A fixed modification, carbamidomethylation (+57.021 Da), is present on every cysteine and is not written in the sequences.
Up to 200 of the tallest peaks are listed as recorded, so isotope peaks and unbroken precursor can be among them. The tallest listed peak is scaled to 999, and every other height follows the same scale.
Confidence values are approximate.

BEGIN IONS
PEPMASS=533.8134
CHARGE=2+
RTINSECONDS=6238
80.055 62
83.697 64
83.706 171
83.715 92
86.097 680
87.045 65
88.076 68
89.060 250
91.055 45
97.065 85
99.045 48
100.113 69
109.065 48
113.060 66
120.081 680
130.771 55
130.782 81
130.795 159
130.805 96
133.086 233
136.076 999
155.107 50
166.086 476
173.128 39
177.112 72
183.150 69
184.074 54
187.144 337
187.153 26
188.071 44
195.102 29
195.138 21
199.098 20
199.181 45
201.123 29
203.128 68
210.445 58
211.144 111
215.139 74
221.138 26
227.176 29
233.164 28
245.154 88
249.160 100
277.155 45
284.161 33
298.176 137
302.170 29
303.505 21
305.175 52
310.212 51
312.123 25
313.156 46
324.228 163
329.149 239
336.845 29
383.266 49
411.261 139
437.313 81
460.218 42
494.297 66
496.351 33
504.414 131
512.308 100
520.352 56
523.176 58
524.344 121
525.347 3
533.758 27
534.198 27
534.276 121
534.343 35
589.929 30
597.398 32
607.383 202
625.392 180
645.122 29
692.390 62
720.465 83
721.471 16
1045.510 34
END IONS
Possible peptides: {"TISPIILYF": "99%"}
Modified residues: none
Monoisotopic mass: 1065.6110 Da
Precursor error: +1.1 ppm
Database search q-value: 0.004
Protein: ORM1-like protein 1 (ORMDL1, Q9P0S3)
Order taken from the database: T1-I2, P4-I5
Ion assignments: 166.086 y1, 329.149 y2, 215.139 b2, 302.170 b3, 512.308 b5, 625.392 b6, 284.161 b3-H2O, 494.297 b5-H2O, 607.383 b6-H2O, 720.465 b7-H2O, 187.144 a2, 597.398 a6, 173.128 IS-CO internal, 183.150 PI-CO internal, 199.181 II-CO internal, 201.123 IS internal, 211.144 PI internal, 227.176 II internal, 249.160 LY-CO internal, 277.155 LY internal, 298.176 ISP internal, 324.228 PII internal, 411.261 ISPI internal, 437.313 PIIL internal, 86.097 immonium L/I, 120.081 immonium F, 136.076 immonium Y, 721.471 b7-H2O iso1

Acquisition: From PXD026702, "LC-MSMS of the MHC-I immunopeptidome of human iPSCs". Material from Homo sapiens was analysed. Sample details: strain: Fibro-iPSC; material: cells; treatment: interferon gamma; dose: 40 ng/mL; time: 72 hours; extract: MHC class I immunoprecipitation (W6/32). These peptides were analyzed without prior protease digestion. The experiment used Q Exactive HF as its mass spectrometer.